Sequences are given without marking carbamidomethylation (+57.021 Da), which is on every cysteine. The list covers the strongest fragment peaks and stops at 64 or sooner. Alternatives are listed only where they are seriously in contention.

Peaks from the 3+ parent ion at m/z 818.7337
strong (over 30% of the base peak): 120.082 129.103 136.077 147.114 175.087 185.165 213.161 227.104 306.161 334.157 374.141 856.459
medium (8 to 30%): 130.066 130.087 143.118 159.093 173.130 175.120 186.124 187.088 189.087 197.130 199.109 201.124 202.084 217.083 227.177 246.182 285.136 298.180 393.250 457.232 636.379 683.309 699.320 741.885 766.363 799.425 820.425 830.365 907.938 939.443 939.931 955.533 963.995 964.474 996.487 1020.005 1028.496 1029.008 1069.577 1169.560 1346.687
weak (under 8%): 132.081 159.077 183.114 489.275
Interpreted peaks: immonium F = 120.082, y1-H2O = 129.103, y1-NH3 = 130.087, immonium Y = 136.077, y1 = 147.114, int IS-CO = 173.130, int IS-H2O = 183.114, a2 = 185.165, int SE-CO = 189.087, y3 2+ = 197.130, int EP-CO = 199.109, int IS = 201.124, b2 = 213.161, int SE = 217.083, int EP = 227.104, y2 = 246.182, int PEM[Oxidation] = 374.141, y3 = 393.250, b4 = 457.232, y6 = 636.379, b7-CH4SO = 766.363, y7 = 799.425, b7 = 830.365, y8 = 856.459, y9 = 955.533, y10 = 1069.577, b10 = 1169.560
Call: VLDEPEM[Oxidation]PEISENVGYTAAFVK
Estimated probability: 99%
Precursor error: +4.9 ppm
Share of listed intensity explained: 62%
Order not shown by the fragments: V1-L2, D3-E4, P5-M7, P8-I10, S11-E12, T17-A19

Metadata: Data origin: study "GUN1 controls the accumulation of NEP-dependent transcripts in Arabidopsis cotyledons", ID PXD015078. Source organism: Arabidopsis thaliana. Recorded for this sample: strain: Col-0; genotype: wild type; material: seedlings (cotyledons); treatment: lincomycin; time: 6 days after sowing; extract: soluble protein fraction. The protease used was trypsin. Which instrument? Q Exactive.